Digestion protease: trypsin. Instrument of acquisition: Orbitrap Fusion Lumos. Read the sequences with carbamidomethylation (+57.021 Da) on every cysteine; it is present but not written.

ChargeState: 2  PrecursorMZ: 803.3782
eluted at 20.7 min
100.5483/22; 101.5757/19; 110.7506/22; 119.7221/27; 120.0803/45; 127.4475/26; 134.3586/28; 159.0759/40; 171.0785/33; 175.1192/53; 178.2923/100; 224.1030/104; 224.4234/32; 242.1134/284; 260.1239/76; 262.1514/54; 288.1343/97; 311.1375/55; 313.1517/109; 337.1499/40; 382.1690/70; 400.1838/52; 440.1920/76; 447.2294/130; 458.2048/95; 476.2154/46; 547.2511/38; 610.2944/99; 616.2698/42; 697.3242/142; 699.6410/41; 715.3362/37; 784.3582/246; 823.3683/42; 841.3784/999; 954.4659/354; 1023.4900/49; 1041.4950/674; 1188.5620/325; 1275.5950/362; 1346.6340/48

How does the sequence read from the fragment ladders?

Neutral mass 1604.742 Da (precursor m/z 803.3782, 2+).

The y ions, taken from the C-terminus, build up from water plus a proton (19.018):
y1 175.1192: +156.1014 = R
y2 262.1514: +87.0322 = S
y 447.2294: +185.0780 = a gap consistent with A + N, or G + Q
y 610.2944: +163.0650 = Y
y 697.3242: +87.0298 = S
y 784.3582: +87.0340 = S
y 841.3784: +57.0202 = G
y 954.4659: +113.0875 = L/I
y 1041.4950: +87.0291 = S
y 1188.5620: +147.0670 = F
y 1275.5950: +87.0330 = S
y 1346.6340: +71.0390 = A
Remaining mass between the last y ion and MH+: 259.12 = a gap consistent with C(+57.02) + V, or M + Q

Start at 1.007 (a proton) and follow the b series from the N-terminus:
b2 159.0759: +158.0686 = a gap consistent with A + S, or G + T
b3 260.1239: +101.0480 = T

Sequence with mass gaps: <gap 158.0686>TASFSLGSSY<gap 185.0780>SR. L is written for L/I.

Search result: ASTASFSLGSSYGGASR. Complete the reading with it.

- AS: calculated 158.069, observed 158.0686
- GGA: calculated 185.080, observed 185.0780
The peptide's calculated mass is 1604.743 Da.

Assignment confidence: 99%
Labelled peaks:
- imm. F, 120.0803
- b2, 159.0759
- y1, 175.1192
- b3-18, 242.1134
- b3, 260.1239
- y2, 262.1514
- b4-18, 313.1517
- b5-18, 400.1838
- y5, 447.2294
- b6-18, 547.2511
- y6, 610.2944
- y7, 697.3242
- y15-18^2+, 715.3362
- y8, 784.3582
- y9-18, 823.3683
- y9, 841.3784
- y10, 954.4659
- y11-18, 1023.4900
- y11, 1041.4950
- y12, 1188.5620
- y13, 1275.5950
- y14, 1346.6340